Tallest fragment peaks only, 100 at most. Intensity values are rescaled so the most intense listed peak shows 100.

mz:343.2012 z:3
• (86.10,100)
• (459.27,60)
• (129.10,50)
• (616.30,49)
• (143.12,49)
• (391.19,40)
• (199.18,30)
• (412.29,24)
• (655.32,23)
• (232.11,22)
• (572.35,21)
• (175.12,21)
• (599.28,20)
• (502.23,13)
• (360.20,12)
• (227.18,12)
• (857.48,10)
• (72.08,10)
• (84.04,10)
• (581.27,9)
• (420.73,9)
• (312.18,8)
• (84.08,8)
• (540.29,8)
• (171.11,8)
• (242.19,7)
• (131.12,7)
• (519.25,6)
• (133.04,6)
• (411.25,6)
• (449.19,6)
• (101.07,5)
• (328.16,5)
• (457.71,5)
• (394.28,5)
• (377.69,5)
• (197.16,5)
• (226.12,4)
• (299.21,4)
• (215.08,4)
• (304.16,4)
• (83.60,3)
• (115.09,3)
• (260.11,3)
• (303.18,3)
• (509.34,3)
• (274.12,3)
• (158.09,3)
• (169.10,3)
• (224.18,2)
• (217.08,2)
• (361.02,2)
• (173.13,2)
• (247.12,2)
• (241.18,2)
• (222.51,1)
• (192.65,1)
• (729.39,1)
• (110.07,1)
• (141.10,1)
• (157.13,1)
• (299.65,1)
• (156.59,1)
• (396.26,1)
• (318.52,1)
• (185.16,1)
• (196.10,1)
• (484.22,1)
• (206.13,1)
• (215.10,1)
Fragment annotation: 175.12 y1, 304.16 y2, 391.19 y3, 196.10 y3(2+), 519.25 y4, 616.30 y5, 729.39 y6, 857.48 y7, 171.11 b2, 299.21 b3, 412.29 b4, 509.34 b5, 158.09 y1-17, 502.23 y4-17, 599.28 y5-17, 299.65 y5-18(2+), 420.73 y7-17(2+), 141.10 b3-18(2+), 394.28 b4-18, 143.12 a2, 217.08 internal SE, 226.12 internal PQ, 242.19 internal LK, 84.04 E-18 immonium, 84.08 K-17 immonium, 86.10 L/I immonium, 101.07 Q immonium
Sequence: GLKIPQSER (99%)
Mods: none
Elemental formula: C44H78N14O14
Matched intensity: 54%
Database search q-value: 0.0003
Observed mass: 1026.582 Da

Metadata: Species: Arabidopsis thaliana. The digesting enzyme was trypsin. Which instrument? Q Exactive HF. The software merged each recognised isotope cluster into one peak at charge 1.